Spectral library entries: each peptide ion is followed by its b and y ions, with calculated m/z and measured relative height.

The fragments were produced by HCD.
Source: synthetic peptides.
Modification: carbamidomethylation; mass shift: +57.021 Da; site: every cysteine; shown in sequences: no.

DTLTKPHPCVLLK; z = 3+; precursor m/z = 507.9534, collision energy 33
(147.113 56) y1
(187.144 26) y3++
(217.082 56) b2
(260.197 24) y2
(330.166 6) b3
(365.220 83) y6++
(373.281 9) y3
(397.214 5) b7++
(431.214 11) b4
(433.749 12) y7++
(472.349 10) y4
(482.276 62) y8++
(525.755 30) b9++
(546.323 29) y9++
(575.290 39) b10++
(596.847 65) y10++
(631.832 23) b11++
(632.380 18) y5
(653.389 59) y11++
(656.361 3) b6
(688.374 4) b12++
(703.913 4) y12++
(729.433 100) y6
(793.420 22) b7
(866.492 11) y7
(963.544 67) y8
(1091.639 2) y9
(1192.687 1) y10
(1262.656 1) b11

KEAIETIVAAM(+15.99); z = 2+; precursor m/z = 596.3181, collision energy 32
(166.053 100) y1
(237.090 48) y2
(258.145 3) b2
(308.127 18) y3
(329.182 2) b3
(336.682 1) b6++
(393.224 3) b7++
(407.196 7) y4
(442.266 5) b4
(442.758 5) b8++
(478.277 1) b9++
(520.280 1) y5
(571.309 5) b5
(621.328 1) y6
(672.356 11) b6
(785.440 28) b7
(884.509 23) b8
(955.546 21) b9
(1026.583 12) b10

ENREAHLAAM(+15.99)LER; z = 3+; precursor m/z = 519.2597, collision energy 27
(175.119 10) y1
(282.644 1) y4++
(300.640 1) b5++
(304.162 3) y2
(318.163 3) y5++
(353.681 2) y6++
(369.170 100) b6++
(400.194 1) b3
(410.223 14) y7++
(425.712 65) b7++
(461.230 46) b8++
(478.753 7) y8++
(496.749 18) b9++
(514.271 25) y9++
(529.237 14) b4
(564.281 11) y4
(570.267 8) b10++
(578.793 1) y10++
(600.274 12) b5
(626.809 4) b11++
(635.318 33) y5
(656.843 1) y11++
(691.330 5) b12++
(706.355 52) y6
(713.865 1) y12++
(737.333 30) b6
(819.439 18) y7
(850.417 2) b7
(921.454 1) b8
(992.491 1) b9

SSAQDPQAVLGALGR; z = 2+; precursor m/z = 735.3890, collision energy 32
(175.071 7) b2
(175.119 6) y1
(232.140 8) y2
(246.108 3) b3
(345.224 5) y3
(374.167 6) b4
(416.262 3) y4
(473.283 21) y5
(489.194 10) b5
(491.296 16) y10++
(586.367 24) y6
(685.436 17) y7
(756.473 18) y8
(785.342 3) b8
(884.531 6) y9
(981.584 100) y10
(1054.516 1) b11
(1096.611 24) y11
(1224.670 4) y12
(1295.707 1) y13

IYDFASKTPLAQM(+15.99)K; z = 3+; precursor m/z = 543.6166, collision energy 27
(147.113 1) y1
(277.155 17) b2
(294.148 4) y2
(352.194 11) y6++
(392.182 9) b3
(402.718 2) y7++
(413.211 1) b7++
(422.207 2) y3
(463.735 1) b8++
(466.765 1) y8++
(493.244 7) y4
(510.281 6) y9++
(512.261 1) b9++
(539.250 1) b4
(545.800 12) y10++
(606.328 3) y5
(619.334 24) y11++
(668.351 8) b12++
(676.848 100) y12++
(697.319 1) b6
(703.381 25) y6
(758.379 59) y13++
(804.428 11) y7
(825.414 1) b7
(926.462 3) b8
(932.523 3) y8
(1019.555 4) y9
(1023.515 1) b9
(1090.593 1) y10

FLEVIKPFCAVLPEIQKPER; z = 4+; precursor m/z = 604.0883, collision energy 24
(175.119 1) y1
(261.160 27) b2
(385.730 1) y6++
(390.202 9) b3
(401.214 1) y3
(480.594 1) y12+++
(489.271 3) b4
(498.777 10) y8++
(529.309 1) y4
(555.319 5) y9++
(561.968 3) y14+++
(602.355 1) b5
(604.666 5) y15+++
(640.372 4) y11++
(642.361 18) y16+++
(657.368 1) y5
(675.384 23) y17+++
(718.398 100) y18+++
(720.387 1) y12++
(756.092 9) y19+++
(842.448 7) y14++
(906.495 1) y15++
(996.547 7) y8
(1109.631 1) y9
(1205.639 1) b10